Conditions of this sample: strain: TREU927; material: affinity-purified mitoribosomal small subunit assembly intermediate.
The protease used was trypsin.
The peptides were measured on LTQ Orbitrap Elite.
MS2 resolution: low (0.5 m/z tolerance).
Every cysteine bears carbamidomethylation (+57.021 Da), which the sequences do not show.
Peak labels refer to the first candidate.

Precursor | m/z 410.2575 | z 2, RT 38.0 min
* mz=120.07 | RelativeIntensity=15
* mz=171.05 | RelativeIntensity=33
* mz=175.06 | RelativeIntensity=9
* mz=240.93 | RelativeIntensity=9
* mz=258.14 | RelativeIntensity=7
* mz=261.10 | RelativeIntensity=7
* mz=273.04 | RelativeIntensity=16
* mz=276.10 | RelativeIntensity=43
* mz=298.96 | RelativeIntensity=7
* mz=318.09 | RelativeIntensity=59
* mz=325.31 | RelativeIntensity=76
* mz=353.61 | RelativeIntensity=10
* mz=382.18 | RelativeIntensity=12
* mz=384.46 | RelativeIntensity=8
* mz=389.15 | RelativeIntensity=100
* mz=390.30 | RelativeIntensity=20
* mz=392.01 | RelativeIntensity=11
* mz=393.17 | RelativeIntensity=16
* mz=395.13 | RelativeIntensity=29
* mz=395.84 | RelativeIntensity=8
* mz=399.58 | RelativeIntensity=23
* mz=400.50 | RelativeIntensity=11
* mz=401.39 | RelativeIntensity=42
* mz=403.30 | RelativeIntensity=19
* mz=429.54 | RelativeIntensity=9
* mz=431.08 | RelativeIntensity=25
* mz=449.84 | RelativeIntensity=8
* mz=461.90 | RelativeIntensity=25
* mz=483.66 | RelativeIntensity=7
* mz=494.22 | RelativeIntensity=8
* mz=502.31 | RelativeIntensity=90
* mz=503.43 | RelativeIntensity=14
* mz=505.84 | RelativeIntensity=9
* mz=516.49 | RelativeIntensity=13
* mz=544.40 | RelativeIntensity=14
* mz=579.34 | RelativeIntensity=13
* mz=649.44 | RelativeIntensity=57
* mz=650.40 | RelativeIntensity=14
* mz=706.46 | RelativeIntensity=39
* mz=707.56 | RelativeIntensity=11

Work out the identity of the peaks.
m/z 175.06: y_1
m/z 276.10: y_2
m/z 389.15: y_3
m/z 502.31: y_4
m/z 649.44: y_5
m/z 325.31: y_5^2+
m/z 706.46: y_6
m/z 353.61: y_6^2+
m/z 171.05: b_2
m/z 318.09: b_3
m/z 431.08: b_4
m/z 544.40: b_5
m/z 258.14: y_2-H2O
m/z 401.39: prec-H2O^2+
m/z 120.07: imm(F)
m/z 390.30: y_3 isotope
m/z 503.43: y_4 isotope
m/z 650.40: y_5 isotope
m/z 707.56: y_6 isotope

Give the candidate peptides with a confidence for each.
{"LGFLLTR": "99%"}